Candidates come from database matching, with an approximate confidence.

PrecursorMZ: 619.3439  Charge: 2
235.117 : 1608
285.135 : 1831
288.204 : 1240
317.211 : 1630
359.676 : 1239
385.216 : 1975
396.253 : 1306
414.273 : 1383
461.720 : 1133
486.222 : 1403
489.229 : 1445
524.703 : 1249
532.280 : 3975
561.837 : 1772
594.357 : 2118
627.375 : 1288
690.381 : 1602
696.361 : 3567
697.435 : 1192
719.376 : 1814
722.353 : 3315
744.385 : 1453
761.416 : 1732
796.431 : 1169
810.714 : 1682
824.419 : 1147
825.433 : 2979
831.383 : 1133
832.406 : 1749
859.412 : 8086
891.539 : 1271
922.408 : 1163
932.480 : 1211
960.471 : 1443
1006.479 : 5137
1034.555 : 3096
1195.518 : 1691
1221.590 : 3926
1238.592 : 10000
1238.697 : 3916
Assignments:
317.21 y3
414.27 y4
561.84 y10++
486.22 b4
696.36 b6
824.42 b7
1034.56 b9
891.54 y8-NH3
Putative peptide: DN[Deamidated]VRPLQPLGK
Posterior probability: 65%
Other contenders: another sequence or form [35%]
Precursor neutral mass: 1236.673 Da

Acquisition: Biological source: Mus musculus. The sample: material: sperm from caudal epididymis; time: 8 weeks old; multiplexed genotypes: Tmem232 knockout and wild type. Cleaved with trypsin. The experiment used timsTOF Pro as its mass spectrometer. The software merged each recognised isotope cluster into one peak at charge 1.